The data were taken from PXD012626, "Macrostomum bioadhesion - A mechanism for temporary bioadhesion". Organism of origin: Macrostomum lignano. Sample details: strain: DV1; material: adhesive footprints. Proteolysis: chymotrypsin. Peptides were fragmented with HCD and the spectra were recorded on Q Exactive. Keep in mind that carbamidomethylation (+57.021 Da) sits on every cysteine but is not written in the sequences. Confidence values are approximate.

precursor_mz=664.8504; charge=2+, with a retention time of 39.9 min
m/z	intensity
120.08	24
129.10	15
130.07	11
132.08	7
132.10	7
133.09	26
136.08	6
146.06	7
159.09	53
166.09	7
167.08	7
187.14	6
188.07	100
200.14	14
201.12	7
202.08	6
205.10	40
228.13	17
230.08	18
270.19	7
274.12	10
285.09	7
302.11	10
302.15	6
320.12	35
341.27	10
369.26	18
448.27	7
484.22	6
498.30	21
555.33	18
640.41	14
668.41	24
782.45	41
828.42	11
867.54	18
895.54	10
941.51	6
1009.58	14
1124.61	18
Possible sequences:
- RIVEGLNLNDW, near certain, 99%
Modified residues: none
Formula: C59H93N17O18
Calculated mass: 1327.6884 Da
Mass error: -1.7 ppm
Intensity explained: 60%
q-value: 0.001
Stretches of unproven order: R1-I2
Peaks accounted for:
* 159.09 = W immonium
* 200.14 = int LN-28
* 202.08 = int ND-28
* 205.10 = y1
* 228.13 = int LN
* 230.08 = int ND
* 270.19 = b2
* 302.11 = y2-18
* 320.12 = y2
* 341.27 = a3
* 369.26 = b3
* 448.27 = b8^2+
* 498.30 = b4
* 555.33 = b5
* 640.41 = a6
* 668.41 = b6
* 782.45 = b7
* 867.54 = a8
* 895.54 = b8
* 1009.58 = b9
* 1124.61 = b10